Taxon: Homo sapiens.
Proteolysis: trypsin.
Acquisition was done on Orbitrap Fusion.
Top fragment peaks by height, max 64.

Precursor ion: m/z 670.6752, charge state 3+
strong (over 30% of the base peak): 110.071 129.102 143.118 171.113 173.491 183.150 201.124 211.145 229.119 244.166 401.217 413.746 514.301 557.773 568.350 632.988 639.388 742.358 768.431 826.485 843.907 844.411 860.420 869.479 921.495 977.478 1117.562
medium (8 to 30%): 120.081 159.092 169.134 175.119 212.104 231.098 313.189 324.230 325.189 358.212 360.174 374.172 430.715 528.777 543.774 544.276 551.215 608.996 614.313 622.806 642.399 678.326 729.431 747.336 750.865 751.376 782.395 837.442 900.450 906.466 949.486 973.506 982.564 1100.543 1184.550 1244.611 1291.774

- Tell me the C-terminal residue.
  Arginine, symbol R.

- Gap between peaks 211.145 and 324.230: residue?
  Gap of 113.085 observed, consistent with residue mass 113.084 for leucine or isoleucine (L/I).

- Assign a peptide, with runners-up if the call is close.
  - LPLWQQAC[Carboxymethyl]ADPSKIPER | 99%

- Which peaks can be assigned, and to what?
  Imm-W at 159.092, y1 at 175.119, a2 at 183.150, b2 at 211.145, y5-NH3²⁺ at 313.189, b3 at 324.230, y3 at 401.217, y7²⁺ at 413.746, y4 at 514.301, y11²⁺ at 622.806, y16³⁺ at 632.988, y5 at 642.399, y12-NH3²⁺ at 678.326, y6 at 729.431, y13-NH3²⁺ at 742.358, y13²⁺ at 750.865, y7 at 826.485, y14²⁺ at 843.907, y14²⁺ M+1 at 844.411, y15²⁺ at 900.450, b10 at 1184.550, y11 at 1244.611